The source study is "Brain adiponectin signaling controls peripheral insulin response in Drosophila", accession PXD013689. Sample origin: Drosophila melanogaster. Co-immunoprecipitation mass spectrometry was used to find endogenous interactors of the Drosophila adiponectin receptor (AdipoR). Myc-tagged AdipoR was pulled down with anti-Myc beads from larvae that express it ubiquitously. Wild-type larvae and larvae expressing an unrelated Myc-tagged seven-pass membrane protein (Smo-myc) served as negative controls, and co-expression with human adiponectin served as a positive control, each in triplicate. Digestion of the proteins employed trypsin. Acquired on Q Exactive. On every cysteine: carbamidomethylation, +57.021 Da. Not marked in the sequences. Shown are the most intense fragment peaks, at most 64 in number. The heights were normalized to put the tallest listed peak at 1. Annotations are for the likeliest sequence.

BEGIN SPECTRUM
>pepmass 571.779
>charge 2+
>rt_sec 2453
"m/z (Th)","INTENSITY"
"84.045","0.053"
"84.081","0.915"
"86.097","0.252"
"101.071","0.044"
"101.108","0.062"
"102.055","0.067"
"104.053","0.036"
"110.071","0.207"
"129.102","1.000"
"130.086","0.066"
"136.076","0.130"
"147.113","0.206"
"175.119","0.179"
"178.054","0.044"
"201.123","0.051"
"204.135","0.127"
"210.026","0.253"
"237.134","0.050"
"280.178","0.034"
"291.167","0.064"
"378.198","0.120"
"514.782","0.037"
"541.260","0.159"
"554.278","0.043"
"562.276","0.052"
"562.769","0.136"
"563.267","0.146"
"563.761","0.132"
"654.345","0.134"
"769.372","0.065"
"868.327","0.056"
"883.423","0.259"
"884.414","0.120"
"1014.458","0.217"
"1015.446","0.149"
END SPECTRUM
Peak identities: {"y1-18": 129.102, "immonium K-17": 84.081, "y8": 883.423, "immonium L/I": 86.097, "y9": 1014.458, "y1": 147.113, "y5": 541.260, "precursor-17^2": 563.267, "precursor-18^2": 562.769, "y6": 654.345, "immonium Y": 136.076, "y2": 204.135, "y4": 378.198, "y1-17": 130.086, "y7": 769.372, "y3": 291.167, "a1": 101.108, "immonium M": 104.053}
Proposed peptide: KMNDIYSSGK (99%)
Mods: none; Molecular formula: C48H79N13O17S; Share of listed intensity explained: 72%; Measured neutral mass: 1141.543 Da; Residues the ladder does not order: none